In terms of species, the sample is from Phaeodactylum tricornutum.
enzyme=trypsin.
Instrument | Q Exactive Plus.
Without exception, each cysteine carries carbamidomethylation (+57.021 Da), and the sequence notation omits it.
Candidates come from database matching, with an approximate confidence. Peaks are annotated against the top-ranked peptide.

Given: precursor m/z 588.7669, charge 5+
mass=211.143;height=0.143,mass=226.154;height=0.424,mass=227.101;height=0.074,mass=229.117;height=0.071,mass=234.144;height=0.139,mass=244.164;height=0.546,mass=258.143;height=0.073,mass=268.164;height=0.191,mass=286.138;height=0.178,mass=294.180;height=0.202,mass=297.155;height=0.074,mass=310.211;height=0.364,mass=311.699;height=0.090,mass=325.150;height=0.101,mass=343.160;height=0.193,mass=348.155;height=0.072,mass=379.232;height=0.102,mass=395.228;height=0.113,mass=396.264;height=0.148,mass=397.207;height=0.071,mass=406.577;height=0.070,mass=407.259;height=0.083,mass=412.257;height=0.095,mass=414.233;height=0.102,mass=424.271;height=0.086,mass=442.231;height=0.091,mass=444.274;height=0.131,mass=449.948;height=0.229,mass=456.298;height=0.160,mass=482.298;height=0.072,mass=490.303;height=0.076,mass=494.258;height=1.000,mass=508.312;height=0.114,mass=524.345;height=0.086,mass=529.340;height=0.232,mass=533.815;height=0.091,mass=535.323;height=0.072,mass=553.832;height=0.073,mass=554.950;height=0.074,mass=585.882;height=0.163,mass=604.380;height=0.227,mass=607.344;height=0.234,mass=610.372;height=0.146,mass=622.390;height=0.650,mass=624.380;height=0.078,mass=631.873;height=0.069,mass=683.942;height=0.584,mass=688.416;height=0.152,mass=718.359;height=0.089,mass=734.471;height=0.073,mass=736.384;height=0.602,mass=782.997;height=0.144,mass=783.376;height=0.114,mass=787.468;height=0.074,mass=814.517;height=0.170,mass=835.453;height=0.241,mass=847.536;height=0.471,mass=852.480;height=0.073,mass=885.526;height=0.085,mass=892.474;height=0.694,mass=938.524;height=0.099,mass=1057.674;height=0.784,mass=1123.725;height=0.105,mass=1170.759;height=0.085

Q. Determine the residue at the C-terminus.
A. K, lysine.

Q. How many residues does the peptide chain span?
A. Residues: 28.

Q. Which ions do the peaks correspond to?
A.
244.164 → y2+ +PK
622.390 → y6+
311.699 → y6++
847.536 → y8+ +PK
424.271 → y8++
1057.674 → y10+ +PL
529.340 → y10++
1170.759 → y11+ +L
585.882 → y11++
683.942 → y13++ +PV
456.298 → y13+++
734.471 → y14++ +T
782.997 → y15++ +P
226.154 → b2+ +KP
938.524 → b9+
533.815 → b10++ +K
631.873 → b12++ +PV
688.416 → b13++ +L
787.468 → b15++ +PT
885.526 → b17++ +PV
508.312 → y5-NH3+
379.232 → b4-NH3+
604.380 → b6-NH3+
211.143 → internal-LP
227.101 → internal-PE
268.164 → internal-PAV
310.211 → internal-PVL
395.228 → internal-PTPV
414.233 → internal-STKP
442.231 → internal-KPES

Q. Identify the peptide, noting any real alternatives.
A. KPAVKPESTKPVLPTPVLPLPKPPALPK
Est. probability: 0.99

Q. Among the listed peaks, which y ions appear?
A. y2, y6, y8, y10, y11, y13, y14 and y15.

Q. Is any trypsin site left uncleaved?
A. No.

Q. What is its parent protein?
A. Uncharacterized protein (PTTT1_LOCUS9473, A0A8J9SXT2), residues 142 to 169.